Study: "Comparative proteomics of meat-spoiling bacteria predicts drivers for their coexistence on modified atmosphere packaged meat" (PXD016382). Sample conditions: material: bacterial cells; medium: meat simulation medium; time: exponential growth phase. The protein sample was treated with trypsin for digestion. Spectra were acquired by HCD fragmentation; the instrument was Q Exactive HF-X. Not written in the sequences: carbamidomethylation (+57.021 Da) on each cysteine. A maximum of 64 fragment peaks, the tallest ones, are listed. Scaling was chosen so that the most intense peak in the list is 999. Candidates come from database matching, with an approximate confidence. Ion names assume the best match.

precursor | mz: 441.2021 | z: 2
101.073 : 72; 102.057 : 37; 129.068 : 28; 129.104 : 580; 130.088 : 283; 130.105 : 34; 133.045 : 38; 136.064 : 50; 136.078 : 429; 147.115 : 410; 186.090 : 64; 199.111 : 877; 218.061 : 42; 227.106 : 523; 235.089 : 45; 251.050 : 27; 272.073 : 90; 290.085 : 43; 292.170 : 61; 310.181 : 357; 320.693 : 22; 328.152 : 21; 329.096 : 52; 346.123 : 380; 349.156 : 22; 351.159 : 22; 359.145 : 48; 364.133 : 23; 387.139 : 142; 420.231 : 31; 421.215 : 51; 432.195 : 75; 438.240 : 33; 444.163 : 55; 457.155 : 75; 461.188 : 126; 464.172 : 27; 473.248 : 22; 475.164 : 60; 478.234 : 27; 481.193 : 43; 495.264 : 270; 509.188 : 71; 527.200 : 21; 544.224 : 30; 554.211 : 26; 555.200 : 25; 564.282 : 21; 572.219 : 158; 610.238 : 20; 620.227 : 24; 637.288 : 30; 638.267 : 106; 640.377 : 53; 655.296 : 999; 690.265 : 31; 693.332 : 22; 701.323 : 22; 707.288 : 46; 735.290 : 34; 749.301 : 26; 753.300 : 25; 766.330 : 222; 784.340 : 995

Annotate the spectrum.
y1+ +K at 147.115 | y2+ +Y at 310.181 | y3+ +Q at 438.240 | y4+ +G at 495.264 | y5+ +C at 655.296 | y5++ at 328.152 | y6+ +E at 784.340 | b2+ +PE at 227.106 | b3+ +C at 387.139 | b4+ +G at 444.163 | b5+ +Q at 572.219 | b6+ +Y at 735.290 | y1-H2O+ at 129.104 | y1-NH3+ at 130.088 | y2-H2O+ at 292.170 | y3-H2O+ at 420.231 | y3-NH3+ at 421.215 | y4-NH3+ at 478.234 | y5-NH3+ at 638.267 | y6-H2O+ at 766.330 | b5-H2O+ at 554.211 | b5-NH3+ at 555.200 | a2+ at 199.111 | a3+ at 359.145 | a5+ at 544.224 | a6+ at 707.288 | precursor-H2O++ at 432.195 | internal-GQ at 186.090 | internal-CG at 218.061 | internal-EC-H2O at 272.073 | internal-EC at 290.085 | internal-CGQ at 346.123 | internal-GQY at 349.156 | internal-ECGQ at 475.164 | internal-CGQY at 509.188 | Q immonium at 101.073 | E immonium at 102.057 | C(cam) immonium at 133.045 | Y immonium at 136.078

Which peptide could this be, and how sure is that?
{"PECGQYK": "99%"}

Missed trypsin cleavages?
Count: 0.

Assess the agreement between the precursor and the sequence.
The m/z should be 441.1947 in theory, so the error is +16.7 ppm.

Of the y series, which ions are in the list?
y1, y2, y3, y4, y5 and y6.